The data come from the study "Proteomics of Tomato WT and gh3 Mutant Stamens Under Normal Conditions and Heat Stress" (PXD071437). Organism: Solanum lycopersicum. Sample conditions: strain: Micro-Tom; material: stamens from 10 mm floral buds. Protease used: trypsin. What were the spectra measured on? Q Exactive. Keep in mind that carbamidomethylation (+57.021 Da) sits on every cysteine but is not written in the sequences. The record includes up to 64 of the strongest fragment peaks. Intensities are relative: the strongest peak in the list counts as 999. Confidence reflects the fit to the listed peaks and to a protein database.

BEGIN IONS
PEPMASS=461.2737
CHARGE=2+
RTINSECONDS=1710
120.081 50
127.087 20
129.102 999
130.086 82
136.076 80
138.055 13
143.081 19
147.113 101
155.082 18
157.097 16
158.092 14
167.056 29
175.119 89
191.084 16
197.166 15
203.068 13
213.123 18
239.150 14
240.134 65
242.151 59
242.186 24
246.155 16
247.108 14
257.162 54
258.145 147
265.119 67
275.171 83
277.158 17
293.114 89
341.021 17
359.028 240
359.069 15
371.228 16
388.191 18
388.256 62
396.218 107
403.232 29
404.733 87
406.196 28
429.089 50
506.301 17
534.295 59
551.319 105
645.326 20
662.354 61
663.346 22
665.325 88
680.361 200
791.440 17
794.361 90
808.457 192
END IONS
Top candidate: IKEYLQK
ID confidence: very strong
Mods: none; Calculated monoisotopic mass: 920.5331 Da; Error: -0.3 ppm; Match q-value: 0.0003; Protein's organism: Solanum lycopersicum; Neutral mass: 920.533 Da; Order taken from the database: none
Peak assignments: 129.102 = y1-18; 130.086 = y1-17; 136.076 = imm. Y; 147.113 = y1; 242.186 = b2; 257.162 = y2-18; 258.145 = y2-17; 275.171 = y2; 371.228 = b3; 388.256 = y3; 396.218 = y6-17^2; 404.733 = y6^2; 406.196 = int(EYL); 506.301 = a4; 534.295 = b4; 551.319 = y4; 662.354 = y5-18; 680.361 = y5; 808.457 = y6